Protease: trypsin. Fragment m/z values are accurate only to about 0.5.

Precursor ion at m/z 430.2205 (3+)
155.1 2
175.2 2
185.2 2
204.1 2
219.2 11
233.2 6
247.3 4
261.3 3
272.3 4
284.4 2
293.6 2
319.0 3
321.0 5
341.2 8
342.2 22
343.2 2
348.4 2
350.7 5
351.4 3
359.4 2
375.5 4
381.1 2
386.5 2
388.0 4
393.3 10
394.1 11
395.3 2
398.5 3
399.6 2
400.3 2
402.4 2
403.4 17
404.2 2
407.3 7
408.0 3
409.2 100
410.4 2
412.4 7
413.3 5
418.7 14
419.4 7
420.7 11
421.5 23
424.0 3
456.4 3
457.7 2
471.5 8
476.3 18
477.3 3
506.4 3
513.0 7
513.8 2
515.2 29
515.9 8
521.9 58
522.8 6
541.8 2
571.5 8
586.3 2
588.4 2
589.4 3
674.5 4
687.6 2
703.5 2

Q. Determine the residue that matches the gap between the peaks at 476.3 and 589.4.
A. Subtraction gives 113.1, which matches the residue mass of leucine or isoleucine (L/I) (113.1).

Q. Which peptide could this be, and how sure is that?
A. M[+15.9949]VTTHNLGFPR (prob. 99%)

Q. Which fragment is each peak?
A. {"476.3": "y4", "589.4": "y5", "420.7": "y7^2", "521.9": "y9^2", "350.7": "b6^2", "407.3": "b7^2", "219.2": "a2", "477.3": "y4 M+1"}

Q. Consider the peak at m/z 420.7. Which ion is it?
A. The peak at m/z 420.7 is assigned to y7^2, which represents the last 7 residues (HNLGFPR), charge 2+.